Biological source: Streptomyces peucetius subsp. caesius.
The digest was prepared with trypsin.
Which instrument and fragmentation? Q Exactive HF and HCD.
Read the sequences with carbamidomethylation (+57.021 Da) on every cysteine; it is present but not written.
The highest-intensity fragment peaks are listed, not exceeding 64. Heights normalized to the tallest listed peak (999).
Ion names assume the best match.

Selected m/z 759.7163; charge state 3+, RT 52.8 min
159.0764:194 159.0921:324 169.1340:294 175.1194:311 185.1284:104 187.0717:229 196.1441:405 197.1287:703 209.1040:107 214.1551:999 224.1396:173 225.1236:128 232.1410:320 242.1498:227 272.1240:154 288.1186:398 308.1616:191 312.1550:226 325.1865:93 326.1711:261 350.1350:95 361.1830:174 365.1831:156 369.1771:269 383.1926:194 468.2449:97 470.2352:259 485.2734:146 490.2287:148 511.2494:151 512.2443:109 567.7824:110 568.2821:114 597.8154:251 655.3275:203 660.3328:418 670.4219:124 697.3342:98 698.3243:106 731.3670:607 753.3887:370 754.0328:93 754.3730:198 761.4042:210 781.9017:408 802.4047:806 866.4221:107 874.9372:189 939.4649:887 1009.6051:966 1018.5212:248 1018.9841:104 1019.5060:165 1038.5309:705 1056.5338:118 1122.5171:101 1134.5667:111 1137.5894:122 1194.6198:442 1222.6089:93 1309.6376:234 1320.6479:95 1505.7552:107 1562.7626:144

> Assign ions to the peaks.
175.1194,y(1)
232.1410,y(2)
361.1830,y(3)
490.2287,y(4)
660.3328,y(6)
731.3670,y(7)
802.4047,y(8)
939.4649,y(9)
470.2352,y(9)^2+
1038.5309,y(10)
1137.5894,y(11)
1194.6198,y(12)
597.8154,y(12)^2+
1309.6376,y(13)
655.3275,y(13)^2+
1505.7552,y(15)
753.3887,y(15)^2+
781.9017,y(16)^2+
874.9372,y(17)^2+
242.1498,b(2)
866.4221,y(17)-NH3^2+
224.1396,b(2)-H2O
225.1236,b(2)-NH3
325.1865,b(3)-H2O
326.1711,b(3)-NH3
383.1926,b(4)-NH3
511.2494,b(5)-H2O
697.3342,b(6)-H2O
1122.5171,b(11)-H2O
1320.6479,b(13)-H2O
214.1551,a(2)
754.0328,precursor-NH3^3+
159.0764,internal-TG
169.1340,internal-PV-CO
187.0717,internal-GE
197.1287,internal-PV
209.1040,internal-HA
272.1240,internal-VN(+0.98)G
288.1186,internal-TGE
312.1550,internal-PVN(+0.98)
369.1771,internal-GPVN(+0.98)
468.2449,internal-PVN(+0.98)GV
159.0921,W immonium
754.3730,precursor-NH3^3+ M+1

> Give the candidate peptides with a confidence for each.
1) QITGEWGPVN(+0.98)GVVHAAGIEEGR 0.99